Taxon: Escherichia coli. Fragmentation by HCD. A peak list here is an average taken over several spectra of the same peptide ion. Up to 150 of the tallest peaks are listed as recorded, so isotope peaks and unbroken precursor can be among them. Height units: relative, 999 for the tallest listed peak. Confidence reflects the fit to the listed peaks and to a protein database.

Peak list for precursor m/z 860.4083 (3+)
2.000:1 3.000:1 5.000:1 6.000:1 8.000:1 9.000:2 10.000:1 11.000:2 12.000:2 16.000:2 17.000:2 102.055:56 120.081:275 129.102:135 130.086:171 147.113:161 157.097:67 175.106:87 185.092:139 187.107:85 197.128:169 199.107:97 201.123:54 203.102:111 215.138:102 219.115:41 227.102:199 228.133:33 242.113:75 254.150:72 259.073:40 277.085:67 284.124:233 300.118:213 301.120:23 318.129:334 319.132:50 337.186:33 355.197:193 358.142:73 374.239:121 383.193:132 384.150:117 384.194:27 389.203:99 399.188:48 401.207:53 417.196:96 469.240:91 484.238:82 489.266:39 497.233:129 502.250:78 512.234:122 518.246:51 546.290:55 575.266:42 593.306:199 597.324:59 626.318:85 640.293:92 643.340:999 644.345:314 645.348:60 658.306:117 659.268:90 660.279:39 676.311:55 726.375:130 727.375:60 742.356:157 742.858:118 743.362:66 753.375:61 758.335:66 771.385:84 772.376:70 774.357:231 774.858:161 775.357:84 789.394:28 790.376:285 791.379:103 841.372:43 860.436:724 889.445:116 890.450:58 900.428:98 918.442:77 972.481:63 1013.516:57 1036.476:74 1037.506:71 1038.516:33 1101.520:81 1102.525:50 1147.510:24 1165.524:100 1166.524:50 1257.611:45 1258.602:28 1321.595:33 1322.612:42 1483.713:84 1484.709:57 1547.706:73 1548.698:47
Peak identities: b3 = 318.129 | internal PEG = 284.124 | b3-H2O = 300.118 | y1-NH3 = 130.086 | y1 = 147.113 | b2-H2O = 185.092 | y1-H2O = 129.102 | internal PEGV = 383.193 | internal PEGVE = 512.234 | b7-H2O = 658.306 | b2 = 203.102 | a4 = 389.203 | b9-H2O = 900.428 | b4 = 417.196 | internal PEGVEM[+15.9949] = 659.268 | a2 = 175.106 | y6-H2O = 626.318 | b8-H2O = 771.385 | b9 = 918.442 | b8-H2O+i = 772.376 | a9 = 890.450 | b10-H2O = 1013.516 | y14-CH4SO = 1484.709 | Imm-E = 102.055 | b7 = 676.311 | internal GTIE = 401.207 | b5 = 518.246 | b3+i = 319.132 | b4-H2O = 399.188 | b12 = 1257.611 | y12 = 1322.612 | b6 = 575.266 | internal PEGVEM[+15.9949]+i = 660.279 | b8 = 789.394 | y12-CH4SO = 1258.602 | internal PEGV+i = 384.194 | b3-H2O+i = 301.120
Peptide: TTDVTGTIELPEGVEM[+15.9949]VM[+15.9949]PGDN[+0.9840]IK
Match probability: 90%
Calculated monoisotopic mass: 2578.2030 Da
Share of listed intensity explained: 32%
Stretches of unproven order: L10-E12, G13-I23